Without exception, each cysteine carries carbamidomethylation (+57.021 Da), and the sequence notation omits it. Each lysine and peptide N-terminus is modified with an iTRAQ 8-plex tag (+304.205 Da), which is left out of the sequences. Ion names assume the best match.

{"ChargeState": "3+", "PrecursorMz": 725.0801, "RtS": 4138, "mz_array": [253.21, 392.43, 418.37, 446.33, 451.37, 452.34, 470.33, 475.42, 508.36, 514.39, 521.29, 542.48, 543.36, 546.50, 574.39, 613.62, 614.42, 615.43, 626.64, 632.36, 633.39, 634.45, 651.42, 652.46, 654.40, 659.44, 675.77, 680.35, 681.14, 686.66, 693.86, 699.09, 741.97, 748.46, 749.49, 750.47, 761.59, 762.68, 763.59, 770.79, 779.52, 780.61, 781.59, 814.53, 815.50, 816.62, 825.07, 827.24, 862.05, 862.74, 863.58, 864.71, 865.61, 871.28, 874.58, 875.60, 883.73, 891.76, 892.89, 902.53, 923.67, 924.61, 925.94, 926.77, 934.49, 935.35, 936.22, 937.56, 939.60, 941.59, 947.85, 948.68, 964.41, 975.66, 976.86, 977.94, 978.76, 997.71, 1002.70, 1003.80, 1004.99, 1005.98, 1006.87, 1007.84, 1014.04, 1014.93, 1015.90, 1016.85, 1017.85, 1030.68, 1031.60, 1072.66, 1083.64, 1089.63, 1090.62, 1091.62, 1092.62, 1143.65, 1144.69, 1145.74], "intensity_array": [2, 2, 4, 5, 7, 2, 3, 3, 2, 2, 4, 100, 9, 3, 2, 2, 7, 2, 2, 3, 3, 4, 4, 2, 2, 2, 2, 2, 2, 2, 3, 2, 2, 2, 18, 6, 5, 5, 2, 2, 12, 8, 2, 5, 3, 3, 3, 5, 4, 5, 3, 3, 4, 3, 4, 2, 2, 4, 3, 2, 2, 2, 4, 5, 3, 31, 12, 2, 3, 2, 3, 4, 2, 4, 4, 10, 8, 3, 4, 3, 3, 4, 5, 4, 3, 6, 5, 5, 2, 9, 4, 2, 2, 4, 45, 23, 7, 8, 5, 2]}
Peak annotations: 451.37: y1, 452.34: y1 M+1, 521.29: b2, 542.48: y6++, 614.42: y2, 615.43: y2 M+1, 634.45: b3, 749.49: b4, 750.47: b4 M+1, 814.53: y4, 815.50: y4 M+1, 862.05: b12++, 975.66: b6, 1083.64: y6, 1090.62: b7, 1091.62: b7 M+1
Rank 1: SELDLLDIRAEYK
Match probability: 99%
Next best: none close
Mods: only the fixed ones | Formula: C83[13C]14H161N23[15N]2O30 | Calculated monoisotopic mass: 2172.2252 Da | Precursor error: -3.1 ppm | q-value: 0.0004 | Stretches of unproven order: S1-E2, I8-R9, A10-E11

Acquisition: Species: Rattus rattus. Experimental condition: material: INS-1E insulinoma cells; strain: INS-1E. Peptides were produced with trypsin as the protease. MS2 spectra: CID, acquired on LTQ Orbitrap Velos. MS2 resolution: low (0.5 m/z tolerance).